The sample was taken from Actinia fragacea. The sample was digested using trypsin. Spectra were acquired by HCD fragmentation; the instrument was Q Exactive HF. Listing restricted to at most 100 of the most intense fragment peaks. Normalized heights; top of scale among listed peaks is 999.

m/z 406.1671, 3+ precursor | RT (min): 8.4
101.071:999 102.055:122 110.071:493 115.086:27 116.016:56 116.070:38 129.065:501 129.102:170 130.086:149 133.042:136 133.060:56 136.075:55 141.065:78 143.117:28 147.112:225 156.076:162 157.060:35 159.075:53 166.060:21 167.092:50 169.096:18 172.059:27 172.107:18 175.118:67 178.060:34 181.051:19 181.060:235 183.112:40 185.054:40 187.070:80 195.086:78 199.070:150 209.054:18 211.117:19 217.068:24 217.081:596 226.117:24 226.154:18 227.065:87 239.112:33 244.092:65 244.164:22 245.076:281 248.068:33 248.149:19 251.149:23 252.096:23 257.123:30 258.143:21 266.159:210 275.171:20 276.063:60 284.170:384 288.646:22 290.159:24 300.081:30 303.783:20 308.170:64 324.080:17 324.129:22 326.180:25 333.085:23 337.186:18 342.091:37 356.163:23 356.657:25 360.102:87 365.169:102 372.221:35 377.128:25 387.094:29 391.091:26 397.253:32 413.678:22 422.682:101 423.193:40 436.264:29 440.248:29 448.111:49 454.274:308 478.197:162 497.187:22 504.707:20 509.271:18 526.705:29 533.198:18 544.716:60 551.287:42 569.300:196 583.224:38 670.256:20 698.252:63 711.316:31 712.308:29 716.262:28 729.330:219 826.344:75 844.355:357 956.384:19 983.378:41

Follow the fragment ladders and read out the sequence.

The precursor m/z of 406.1671 at charge 3+ translates to a neutral mass of 1215.479 Da.

y ladder, read from the C-terminal end, beginning with water plus a proton (19.018):
y1 147.112: +128.094 = K
y2 284.170: +137.058 = H
y3 397.253: +113.083 = L/I
y4 454.274: +57.021 = G
y5 569.300: +115.026 = D
y6 729.330: +160.030 = C(+57.02)
y7 844.355: +115.025 = D
Between the last y ion and the whole peptide (MH+): 372.13 = a gap, not read here

b ions: N-terminus first, starting mass one proton (1.007):
b(n) 129.065: +128.058 = tentatively Q, or A + G, order unknown
b(n) 244.092: +115.027 = D

The complement of y 844.355 lies 129.05 from b 244.092: E

Result: [gap 128.058]DEDC[+57.0215]DGLHK, incomplete where a mass is shown. Read L as L or I.

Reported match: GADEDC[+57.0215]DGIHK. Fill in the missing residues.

GA accounts for the 128.058 gap (calc. 128.059).
Total: 1215.483 Da calculated, 1215.479 Da from the precursor.

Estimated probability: 99%
Peak assignments: 101.071: a2; 102.055: E immonium; 110.071: H immonium; 129.065: b2; 129.102: y1-H2O; 130.086: y1-NH3; 133.042: C(cam) immonium; 147.112: y1; 159.075: int AD-CO; 187.070: int AD; 217.081: int DE-CO; 227.065: int DE-H2O; 244.092: b3; 245.076: int DE; 248.068: int DC[+57.0215]-CO; 251.149: int IH; 266.159: y2-H2O; 276.063: int DC[+57.0215]; 284.170: y2; 308.170: int GIH; 333.085: int C[+57.0215]DG; 342.091: int DED-H2O; 356.163: y6-H2O^2+; 356.657: y6-NH3^2+; 360.102: int DED; 365.169: y6^2+; 391.091: int DC[+57.0215]D; 397.253: y3; 413.678: y7-H2O^2+; 422.682: y7^2+; 423.193: int DGIH; 436.264: y4-H2O; 448.111: int DC[+57.0215]DG; 454.274: y4; 478.197: y8-H2O^2+; 544.716: y9^2+; 551.287: y5-H2O; 569.300: y5; 711.316: y6-H2O; 712.308: y6-NH3; 729.330: y6; 826.344: y7-H2O; 844.355: y7